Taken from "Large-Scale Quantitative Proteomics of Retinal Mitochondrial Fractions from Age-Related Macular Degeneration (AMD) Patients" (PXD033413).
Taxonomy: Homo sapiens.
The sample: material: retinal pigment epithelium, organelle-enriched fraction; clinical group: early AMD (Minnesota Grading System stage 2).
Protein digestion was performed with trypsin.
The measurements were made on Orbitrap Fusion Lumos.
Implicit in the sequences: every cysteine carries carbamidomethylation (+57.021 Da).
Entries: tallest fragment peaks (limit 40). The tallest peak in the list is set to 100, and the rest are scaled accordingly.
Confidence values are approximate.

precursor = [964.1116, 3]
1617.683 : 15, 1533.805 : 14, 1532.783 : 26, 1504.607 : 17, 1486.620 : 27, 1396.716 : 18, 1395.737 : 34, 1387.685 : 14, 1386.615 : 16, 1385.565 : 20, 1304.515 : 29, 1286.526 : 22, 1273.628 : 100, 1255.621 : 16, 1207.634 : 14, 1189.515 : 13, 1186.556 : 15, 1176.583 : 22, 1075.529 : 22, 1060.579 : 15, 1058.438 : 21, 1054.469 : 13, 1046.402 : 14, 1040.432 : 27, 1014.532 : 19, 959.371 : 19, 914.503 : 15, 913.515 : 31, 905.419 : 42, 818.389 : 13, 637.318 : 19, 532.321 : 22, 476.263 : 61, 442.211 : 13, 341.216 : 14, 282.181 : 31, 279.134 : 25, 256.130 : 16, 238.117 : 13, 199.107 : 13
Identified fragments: 818.389: y7, 905.419: y8 +S, 1075.529: y10 +GI, 1176.583: y11 +T, 1273.628: y12 +P, 637.318: y12 2+, 959.371: b10, 1058.438: b11 +V, 1304.515: b13 +MD, 1255.621: y12-H2O, 1040.432: b11-H2O, 1486.620: b15-H2O, 199.107: PT internal, 238.117: PTG-H2O internal, 256.130: PTG internal
Peptide: EESSSGSSHAVMDISLPTGISANEEDLK
Certainty: good, 90%
Modifications: none | Chemical formula: C118H192N32O50S | Explained intensity: 44% | Cleavages seen: 8 of 27 | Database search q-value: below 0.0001 | Protein match: Complement C5 (C5, P01031) | Species: Homo sapiens | Precursor neutral mass: 2889.313 Da | Order taken from the database: E1-A10, M12-D13, I14-L16, G19-I20, A22-K28